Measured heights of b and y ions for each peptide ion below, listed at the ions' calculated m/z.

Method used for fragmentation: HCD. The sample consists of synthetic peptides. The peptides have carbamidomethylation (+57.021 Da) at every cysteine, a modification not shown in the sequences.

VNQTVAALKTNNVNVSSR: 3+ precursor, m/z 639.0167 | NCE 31
175.119	6	y1
214.119	4	b2
262.151	6	y2
331.185	1	y6^2+
349.183	29	y3
443.225	4	b4
448.251	18	y4
463.277	4	b9^2+
495.752	3	y9^2+
513.801	12	b10^2+
542.293	4	b5
562.294	100	y5
613.330	3	b6
616.341	1	y11^2+
627.844	14	b12^2+
661.363	40	y6
677.378	9	b13^2+
684.367	3	b7
775.406	39	y7
783.934	2	b15^2+
889.449	46	y8
925.547	30	b9
990.496	37	y9
1026.594	8	b10
1140.637	3	b11
1254.680	3	b12

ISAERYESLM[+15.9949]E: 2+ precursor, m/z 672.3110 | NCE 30
148.060	14	y1
201.123	25	b2
295.096	100	y2
468.725	14	b8^2+
495.212	7	y4
557.304	8	b5
598.784	8	b10^2+
849.410	51	b7
936.442	45	b8
943.419	7	y7
1049.526	91	b9
1143.499	20	y9
1196.562	13	b10
1230.531	30	y10

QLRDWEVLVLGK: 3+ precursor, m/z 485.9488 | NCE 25
147.113	8	y1
204.134	32	y2
208.647	3	y4^2+
242.150	1	b2
257.143	2	b4^2+
265.189	13	y5^2+
314.723	11	y6^2+
317.218	49	y3
350.182	3	b5^2+
414.704	29	b6^2+
416.287	72	y4
464.238	14	b7^2+
513.278	8	b4
520.780	5	b8^2+
529.371	100	y5
570.314	2	b9^2+
607.848	14	y10^2+
628.439	56	y6
655.367	2	b11^2+
664.390	10	y11^2+
699.357	10	b5
757.482	7	y7
828.400	35	b6
927.468	16	b7
943.561	2	y8
1040.552	3	b8

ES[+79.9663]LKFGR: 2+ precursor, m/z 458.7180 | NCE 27
175.119	9	y1
232.140	27	y2
254.156	16	y4^2+
297.048	2	b2
310.698	5	y5^2+
379.209	100	y3
507.304	36	y4
620.388	5	y5

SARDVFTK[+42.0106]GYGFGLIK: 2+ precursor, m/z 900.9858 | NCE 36
147.113	95	y1
260.197	72	y2
315.178	10	b3
430.204	24	b4
430.302	31	y4
502.762	11	b9^2+
612.804	26	b11^2+
634.392	27	y6
676.341	29	b6
777.389	24	b7
797.456	9	y7
854.477	12	y8
947.495	47	b8
1004.516	94	b9
1167.579	27	b10
1224.601	86	b11
1371.669	14	b12
1428.691	100	b13
1541.775	43	b14
1654.859	9	b15

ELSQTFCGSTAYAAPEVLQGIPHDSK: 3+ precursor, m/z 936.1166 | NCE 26
234.145	8	y2
243.134	9	b2
330.166	2	b3
349.172	6	y3
441.227	2	y8^2+
458.225	5	b4
486.231	4	y4
497.769	2	y9^2+
559.272	6	b5
583.283	100	y5
611.825	11	y11^2+
660.351	48	y12^2+
695.870	11	y13^2+
696.367	12	y6
706.341	4	b6
731.388	4	y14^2+
753.389	23	y7
812.920	5	y15^2+
866.371	2	b7
881.448	12	y8
898.963	5	y17^2+
923.393	3	b8
942.479	3	y18^2+
970.989	13	y19^2+
994.532	19	y9
1051.005	25	y20^2+
1093.600	5	y10
1124.539	26	y21^2+
1175.063	21	y22^2+
1182.510	8	b11
1222.643	8	y11
1239.092	2	y23^2+
1282.608	8	y24^2+
1319.695	68	y12
1345.573	3	b12
1390.733	16	y13
1416.610	3	b13
1461.770	10	y14
1487.647	7	b14
1624.833	7	y15
1695.870	2	y16

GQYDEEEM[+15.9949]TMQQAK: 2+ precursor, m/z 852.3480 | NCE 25
147.113	15	y1
186.087	100	b2
218.150	24	y2
346.208	27	y3
474.267	38	y4
593.220	13	b5
605.308	26	y5
706.355	35	y6
722.263	15	b6
759.808	39	y12^2+
851.305	11	b7
853.391	24	y7
982.433	48	y8
1111.476	44	y9
1230.429	16	b10
1240.518	33	y10
1355.545	59	y11
1518.609	35	y12

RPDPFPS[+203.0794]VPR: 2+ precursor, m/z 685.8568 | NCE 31
254.161	12	b2
272.172	3	y2
369.188	100	b3
758.404	2	y5
1002.525	98	y7
1099.542	1	b8
1117.552	5	y8
1214.605	5	y9

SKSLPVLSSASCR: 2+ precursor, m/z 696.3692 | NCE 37
175.119	7	y1
216.134	18	b2
303.166	10	b3
416.250	7	b4
422.182	2	y3
580.251	5	y5
667.283	12	y6
780.367	16	y7
879.435	7	y8
976.488	100	y9
1089.572	9	y10
1176.604	17	y11

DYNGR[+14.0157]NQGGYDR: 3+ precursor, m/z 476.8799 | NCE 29
175.119	8	y1
279.098	6	b2
290.146	3	y2
453.209	3	y3
510.231	9	y4
518.750	32	y9^2+
567.252	35	y5
575.771	100	y10^2+
657.303	1	y11^2+
734.322	1	b6
809.354	2	y7
862.380	1	b7
976.423	3	b9

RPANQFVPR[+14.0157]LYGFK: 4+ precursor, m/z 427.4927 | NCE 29
147.113	14	y1
220.124	4	b4^2+
254.161	18	b2
284.154	3	b5^2+
294.181	3	y2
298.845	2	y7^3+
325.198	22	b3
351.203	4	y3
357.688	1	b6^2+
439.241	23	b4
447.763	100	y7^2+
497.298	33	y8^2+
514.266	1	y4
567.300	20	b5
570.832	20	y9^2+
627.350	4	y5
634.861	2	y10^2+
714.368	6	b6
894.520	12	y7